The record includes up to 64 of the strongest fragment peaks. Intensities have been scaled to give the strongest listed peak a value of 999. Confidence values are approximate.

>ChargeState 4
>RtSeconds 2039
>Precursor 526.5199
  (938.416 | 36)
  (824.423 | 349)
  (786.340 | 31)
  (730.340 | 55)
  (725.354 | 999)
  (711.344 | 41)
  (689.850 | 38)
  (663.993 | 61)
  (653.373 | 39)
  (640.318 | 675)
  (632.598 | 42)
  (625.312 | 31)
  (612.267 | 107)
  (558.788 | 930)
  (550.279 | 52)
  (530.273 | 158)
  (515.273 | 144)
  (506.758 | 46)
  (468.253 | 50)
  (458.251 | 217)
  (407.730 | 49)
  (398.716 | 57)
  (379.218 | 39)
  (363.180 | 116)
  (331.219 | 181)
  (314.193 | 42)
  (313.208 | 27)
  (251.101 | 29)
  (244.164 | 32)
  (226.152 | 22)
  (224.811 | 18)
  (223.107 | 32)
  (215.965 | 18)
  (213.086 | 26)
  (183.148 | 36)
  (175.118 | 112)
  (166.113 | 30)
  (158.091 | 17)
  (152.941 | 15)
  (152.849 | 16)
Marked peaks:
175.118: y1
331.219: y2
166.113: y2²⁺
379.218: y6²⁺
407.730: y7²⁺
458.251: y8²⁺
515.273: y9²⁺
558.788: y10²⁺
640.318: y11²⁺
689.850: y12²⁺
663.993: y17³⁺
725.354: b6
363.180: b6²⁺
824.423: b7
158.091: y1-NH3
313.208: y2-H2O
314.193: y2-NH3
506.758: y9-NH3²⁺
550.279: y10-NH3²⁺
213.086: int PD
223.107: int YS-CO
251.101: int YS
Proposed peptides:
- LNREPDVYSNTGPITDRR (99%)
Mods: none | Mass error: +0.0 ppm | Explained intensity: 84% | Order taken from the database: N2-D6, P13-D16

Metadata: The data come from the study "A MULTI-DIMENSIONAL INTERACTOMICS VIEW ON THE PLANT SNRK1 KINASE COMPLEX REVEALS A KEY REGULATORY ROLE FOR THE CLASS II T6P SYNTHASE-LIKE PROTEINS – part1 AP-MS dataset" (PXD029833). This sample is of Arabidopsis thaliana origin. Digestion protease: trypsin.